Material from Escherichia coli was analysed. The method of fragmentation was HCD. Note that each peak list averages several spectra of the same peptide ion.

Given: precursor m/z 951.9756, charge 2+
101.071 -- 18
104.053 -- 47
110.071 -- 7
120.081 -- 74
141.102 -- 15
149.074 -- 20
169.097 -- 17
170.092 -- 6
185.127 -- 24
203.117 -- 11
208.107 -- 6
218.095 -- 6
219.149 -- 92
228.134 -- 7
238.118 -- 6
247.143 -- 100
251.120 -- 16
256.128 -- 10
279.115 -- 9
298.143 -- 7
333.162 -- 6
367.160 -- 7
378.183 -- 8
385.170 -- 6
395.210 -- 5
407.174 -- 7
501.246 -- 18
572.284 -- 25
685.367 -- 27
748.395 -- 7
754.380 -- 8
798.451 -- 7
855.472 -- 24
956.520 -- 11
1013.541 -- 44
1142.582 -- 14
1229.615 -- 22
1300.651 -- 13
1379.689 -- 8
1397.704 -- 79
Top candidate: VFMQPASEGTGIIAGGAMR[Label:13C(6)15N(4)] [confident]
PTMs: a heavy SILAC label on R19 | Elemental formula: C75[13C]6H133N19[15N]4O25S2 | Intensity explained: 89% | Protein: Small ribosomal subunit protein uS5 (rpsE, P0A7W1) | Position in protein: 94-112 | Organism: Escherichia coli | Residues the ladder does not order: V1-F2, G15-M18
Fragment assignments:
101.07  imm. Q
104.05  imm. M
120.08  imm. F
141.10  internal PA-CO
169.10  internal PA
185.13  y1+
219.15  a2+
238.12  internal PAS-H2O
247.14  b2+
251.12  internal FM-CO
256.13  internal PAS
279.12  internal FM
378.18  b3+
385.17  internal PASE
407.17  internal FMQ
501.25  y5+
572.28  y6+
685.37  y7+
754.38  y16-H2O++
798.45  y8+
855.47  y9+
956.52  y10+
1013.54  y11+
1142.58  y12+
1229.62  y13+
1300.65  y14+
1379.69  y15-H2O+
1397.70  y15+